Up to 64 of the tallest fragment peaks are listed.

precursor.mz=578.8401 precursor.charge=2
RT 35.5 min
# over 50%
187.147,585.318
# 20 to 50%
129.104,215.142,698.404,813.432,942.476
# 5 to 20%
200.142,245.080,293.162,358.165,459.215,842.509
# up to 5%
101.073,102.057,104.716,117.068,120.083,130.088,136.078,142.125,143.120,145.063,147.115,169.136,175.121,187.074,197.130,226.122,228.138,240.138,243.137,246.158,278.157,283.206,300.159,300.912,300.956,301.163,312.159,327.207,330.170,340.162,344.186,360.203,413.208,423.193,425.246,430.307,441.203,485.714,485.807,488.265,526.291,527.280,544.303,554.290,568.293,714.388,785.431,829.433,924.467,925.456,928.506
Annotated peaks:
y1	147.12
y4	430.31
y8	842.51
y9 2+	485.81
b2	187.07
y1-H2O	129.10
y1-NH3	130.09
imm E	102.06
Peptide: GEKPVTDLGIK
Match confidence: high
Modifications: none
Chemical formula: C51H89N13O17
Theoretical neutral mass: 1155.6499 Da
Mass error: +13.6 ppm
Bonds covered: 4 of 10
Protein's organism: Carnobacterium maltaromaticum
Neutral mass: 1155.666 Da
Residues the ladder does not order: G1-E2, P4-D7, L8-I10
Likely also present: TLEDLPQNAR (2+), giving y1 175.12, b2 215.14, y2 246.16, b3 344.19, y3 360.20, b4 459.22, y4 488.27, y5 585.32, y6 698.40, y7 813.43, y8 942.48

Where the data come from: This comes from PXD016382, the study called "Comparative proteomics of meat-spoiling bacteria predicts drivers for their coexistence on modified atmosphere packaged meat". The sample: material: bacterial cells; medium: meat simulation medium; time: exponential growth phase. Protein digestion was performed with trypsin. Peptides were fragmented with HCD and the spectra were recorded on Q Exactive HF-X.